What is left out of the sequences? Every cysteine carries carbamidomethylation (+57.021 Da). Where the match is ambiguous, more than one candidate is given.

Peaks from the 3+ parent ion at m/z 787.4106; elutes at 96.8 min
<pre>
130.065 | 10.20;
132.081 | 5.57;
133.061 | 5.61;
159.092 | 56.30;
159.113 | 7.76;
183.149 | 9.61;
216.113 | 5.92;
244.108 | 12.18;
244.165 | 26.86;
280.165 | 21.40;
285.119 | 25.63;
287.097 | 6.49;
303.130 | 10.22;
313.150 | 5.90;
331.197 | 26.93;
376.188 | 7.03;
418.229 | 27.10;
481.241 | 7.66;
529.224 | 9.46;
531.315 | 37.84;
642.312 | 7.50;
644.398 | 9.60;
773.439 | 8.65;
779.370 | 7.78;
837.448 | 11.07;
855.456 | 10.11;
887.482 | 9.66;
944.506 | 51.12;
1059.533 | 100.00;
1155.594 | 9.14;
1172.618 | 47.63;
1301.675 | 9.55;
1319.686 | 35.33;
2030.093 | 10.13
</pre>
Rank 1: VSGSAPISVGWFLDGNEIISSPK, probability 99%
PTMs: none | Chemical formula: C107H166N26O34 | Theoretical neutral mass: 2359.2060 Da | Explained intensity: 81% | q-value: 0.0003 | Organism: Mus musculus | Residues whose order the peaks leave open: V1-G10, P22-K23
Ions assigned: 1059.533 y10, 159.092 imm(W), 944.506 y9, 1172.618 y11, 531.315 y5, 1319.686 y12, 418.229 y4, 331.197 y3, 244.165 y2, 244.108 internal GW, 837.448 b10-H2O, 303.130 internal SGSA, 855.456 b10, 887.482 y8, 644.398 y6, 1155.594 y11-NH3, 773.439 y7, 159.113 a2, 481.241 b6-H2O, 376.188 internal FLD, 287.097 internal DGN, 216.113 internal GW-CO, 313.150 b4-H2O

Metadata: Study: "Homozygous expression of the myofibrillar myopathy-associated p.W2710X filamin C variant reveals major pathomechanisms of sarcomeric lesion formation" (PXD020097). Material from Mus musculus was analysed. Sample conditions: material: soleus muscle fiber sarcoplasm, laser-microdissected; extract: tryptic digest. Proteolysis was carried out with trypsin. MS used: Q Exactive.